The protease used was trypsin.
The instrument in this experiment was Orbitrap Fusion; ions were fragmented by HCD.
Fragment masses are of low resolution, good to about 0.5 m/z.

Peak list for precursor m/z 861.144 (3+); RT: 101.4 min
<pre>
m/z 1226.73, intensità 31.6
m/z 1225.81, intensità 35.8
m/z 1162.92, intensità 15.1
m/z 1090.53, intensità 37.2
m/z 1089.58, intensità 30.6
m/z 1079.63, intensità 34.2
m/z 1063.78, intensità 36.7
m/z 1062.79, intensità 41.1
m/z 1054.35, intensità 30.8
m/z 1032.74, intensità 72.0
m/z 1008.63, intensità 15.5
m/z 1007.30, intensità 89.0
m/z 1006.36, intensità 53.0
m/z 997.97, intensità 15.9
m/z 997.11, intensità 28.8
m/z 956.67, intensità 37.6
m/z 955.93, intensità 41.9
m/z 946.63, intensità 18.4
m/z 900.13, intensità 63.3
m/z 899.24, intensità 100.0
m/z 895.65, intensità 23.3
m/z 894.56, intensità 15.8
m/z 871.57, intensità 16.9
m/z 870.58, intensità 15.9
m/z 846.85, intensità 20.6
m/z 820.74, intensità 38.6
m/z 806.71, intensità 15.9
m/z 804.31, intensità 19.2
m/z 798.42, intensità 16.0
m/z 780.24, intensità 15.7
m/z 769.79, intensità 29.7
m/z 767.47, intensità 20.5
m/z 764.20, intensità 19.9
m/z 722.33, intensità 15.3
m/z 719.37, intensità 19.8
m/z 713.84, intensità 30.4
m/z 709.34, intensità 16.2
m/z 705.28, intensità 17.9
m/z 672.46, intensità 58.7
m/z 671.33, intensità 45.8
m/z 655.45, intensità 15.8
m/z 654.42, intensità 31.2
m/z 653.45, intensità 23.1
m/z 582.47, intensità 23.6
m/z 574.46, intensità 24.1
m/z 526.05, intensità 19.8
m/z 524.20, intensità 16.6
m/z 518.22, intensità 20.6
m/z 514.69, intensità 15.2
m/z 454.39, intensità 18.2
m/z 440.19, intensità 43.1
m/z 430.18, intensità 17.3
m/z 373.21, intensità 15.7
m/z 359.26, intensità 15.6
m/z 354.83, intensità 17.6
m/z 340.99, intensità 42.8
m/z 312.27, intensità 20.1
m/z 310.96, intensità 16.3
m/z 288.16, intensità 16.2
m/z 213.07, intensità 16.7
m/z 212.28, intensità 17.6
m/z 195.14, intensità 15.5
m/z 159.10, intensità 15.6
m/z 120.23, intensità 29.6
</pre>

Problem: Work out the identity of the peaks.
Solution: 582.47 (y6), 653.45 (y7 +A), 894.56 (y9 +QL), 1225.81 (y12 +FAI), 713.84 (y14(2+) +SI), 870.58 (y18(2+)), 899.24 (y19(2+) +G), 955.93 (y20(2+) +L), 1006.36 (y21(2+) +T), 671.33 (y21(3+)), 1062.79 (y22(2+) +L), 1162.92 (y24(2+) +TV), 359.26 (b4), 672.46 (b7 +VLT), 946.63 (y20-H2O(2+)), 654.42 (b7-H2O), 767.47 (b8-H2O), 120.23 (F immonium), 655.45 (b7-H2O+i), 1226.73 (y12+i)

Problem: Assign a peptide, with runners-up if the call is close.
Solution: AGETVLTLGTGGVSIFAIQLAHAAGAR, confident, 99%

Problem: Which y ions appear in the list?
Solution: y6, y7, y9, y12, y14, y18, y19, y20, y21, y22 and y24.

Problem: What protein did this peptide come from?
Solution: NAD(P)-dependent alcohol dehydrogenase (KEC54_17415, A0AAX3W9V0), residues 161 to 187 (not unique: other genes encoding it, 2).